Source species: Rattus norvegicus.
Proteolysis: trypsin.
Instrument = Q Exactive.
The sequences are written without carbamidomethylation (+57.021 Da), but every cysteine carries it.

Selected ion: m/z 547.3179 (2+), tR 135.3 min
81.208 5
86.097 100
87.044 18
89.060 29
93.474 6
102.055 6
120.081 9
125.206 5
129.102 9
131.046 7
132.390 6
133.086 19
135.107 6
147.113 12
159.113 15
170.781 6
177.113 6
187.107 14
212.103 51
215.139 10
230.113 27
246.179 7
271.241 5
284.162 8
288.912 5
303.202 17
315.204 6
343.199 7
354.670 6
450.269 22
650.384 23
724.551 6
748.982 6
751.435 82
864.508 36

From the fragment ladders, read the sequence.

Precursor neutral mass is 1092.621 Da (m/z 547.3179, charge state 2+).

The y series is read from the C-terminus and starts from water plus a proton (19.018):
y1 147.113: +128.095 = K
y2 246.179: +99.066 = V
y3 303.202: +57.023 = G
y4 450.269: +147.067 = F
y6 650.384: +200.115 = maybe L/I + S, or T + V; order not shown
y7 751.435: +101.051 = T
y8 864.508: +113.073 = L/I
Whole peptide (MH+) minus the last y ion: 229.12 = maybe Q + T; order not shown

b series, read from the N-terminus, beginning at a proton (1.007):
b1 131.046: +130.039 = S with the terminal +43.01
b2 230.113: +99.067 = V
b3 343.199: +113.086 = L/I

Partial sequence: [Carbamyl]-SVLT[200.115]FGVK. L = Leu or Ile.

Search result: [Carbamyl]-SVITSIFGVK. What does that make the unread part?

Gap 200.115 -> SI (200.116)
The whole peptide comes to 1092.618 Da, against 1092.621 measured.

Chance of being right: 0.90
Fragment assignments: 86.097 (L/I immonium), 120.081 (F immonium), 129.102 (y1-H2O+), 131.046 (b1+), 147.113 (y1+), 212.103 (b2-H2O+), 215.139 (int(IT)), 230.113 (b2+), 246.179 (y2+), 303.202 (y3+), 315.204 (a3+), 343.199 (b3+), 450.269 (y4+), 650.384 (y6+), 751.435 (y7+), 864.508 (y8+)